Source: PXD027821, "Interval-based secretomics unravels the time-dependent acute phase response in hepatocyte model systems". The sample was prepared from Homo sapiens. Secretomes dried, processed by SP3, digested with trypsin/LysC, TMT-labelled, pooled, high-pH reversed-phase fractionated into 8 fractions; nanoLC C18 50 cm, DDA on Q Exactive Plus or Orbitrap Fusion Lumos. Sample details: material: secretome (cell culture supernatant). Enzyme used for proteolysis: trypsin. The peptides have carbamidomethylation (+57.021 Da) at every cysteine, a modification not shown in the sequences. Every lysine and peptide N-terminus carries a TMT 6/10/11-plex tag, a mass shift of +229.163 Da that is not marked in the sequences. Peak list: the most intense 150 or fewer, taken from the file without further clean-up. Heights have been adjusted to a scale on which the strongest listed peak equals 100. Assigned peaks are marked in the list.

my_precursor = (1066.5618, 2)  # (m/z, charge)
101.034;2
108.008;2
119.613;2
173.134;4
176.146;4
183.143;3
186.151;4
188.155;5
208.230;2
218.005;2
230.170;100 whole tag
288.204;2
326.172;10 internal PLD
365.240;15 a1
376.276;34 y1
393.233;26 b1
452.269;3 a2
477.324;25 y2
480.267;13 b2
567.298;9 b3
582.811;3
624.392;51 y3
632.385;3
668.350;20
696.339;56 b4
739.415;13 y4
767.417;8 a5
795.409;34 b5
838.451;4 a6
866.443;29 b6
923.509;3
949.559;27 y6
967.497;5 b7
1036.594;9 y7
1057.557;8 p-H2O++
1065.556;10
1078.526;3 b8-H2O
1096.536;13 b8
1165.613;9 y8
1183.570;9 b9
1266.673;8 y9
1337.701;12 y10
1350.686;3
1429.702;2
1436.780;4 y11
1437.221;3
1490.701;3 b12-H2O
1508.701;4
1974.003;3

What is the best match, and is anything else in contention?
YSSEVATESPLDFTK
P(correct): 0.99

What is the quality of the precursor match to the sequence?
Theoretical m/z 1066.5618; mass error 0.0 ppm.

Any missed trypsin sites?
No.

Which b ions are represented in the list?
b1, b2, b3, b4, b5, b6, b7, b8 and b9.